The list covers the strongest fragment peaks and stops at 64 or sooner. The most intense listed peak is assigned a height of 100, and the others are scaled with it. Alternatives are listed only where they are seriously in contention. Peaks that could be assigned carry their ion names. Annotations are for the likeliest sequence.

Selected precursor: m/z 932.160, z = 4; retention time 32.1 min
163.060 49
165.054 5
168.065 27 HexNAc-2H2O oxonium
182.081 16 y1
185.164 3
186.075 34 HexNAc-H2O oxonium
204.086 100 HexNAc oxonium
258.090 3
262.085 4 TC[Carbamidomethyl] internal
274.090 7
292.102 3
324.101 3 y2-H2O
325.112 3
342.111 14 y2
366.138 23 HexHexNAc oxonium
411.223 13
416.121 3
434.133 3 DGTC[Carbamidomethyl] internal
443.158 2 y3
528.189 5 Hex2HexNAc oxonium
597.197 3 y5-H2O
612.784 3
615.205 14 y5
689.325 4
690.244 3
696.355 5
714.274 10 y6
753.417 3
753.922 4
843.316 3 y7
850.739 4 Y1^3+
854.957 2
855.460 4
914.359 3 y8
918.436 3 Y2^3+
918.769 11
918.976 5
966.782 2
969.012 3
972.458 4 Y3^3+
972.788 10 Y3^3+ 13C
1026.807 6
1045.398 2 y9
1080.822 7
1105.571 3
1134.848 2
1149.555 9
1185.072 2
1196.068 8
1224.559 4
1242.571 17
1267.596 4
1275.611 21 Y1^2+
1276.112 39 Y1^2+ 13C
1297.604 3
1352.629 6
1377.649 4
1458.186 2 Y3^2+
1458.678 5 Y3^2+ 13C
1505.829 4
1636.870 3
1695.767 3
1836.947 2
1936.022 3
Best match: LAGKPTHVNVSVVMAEVDGTC[Carbamidomethyl]Y plus an N-glycan near 1378 Da; its composition is open
Chance of being right: 0.90
Competing matches: none

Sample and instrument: For digestion, trypsin was used. Ions fragmented via HCD.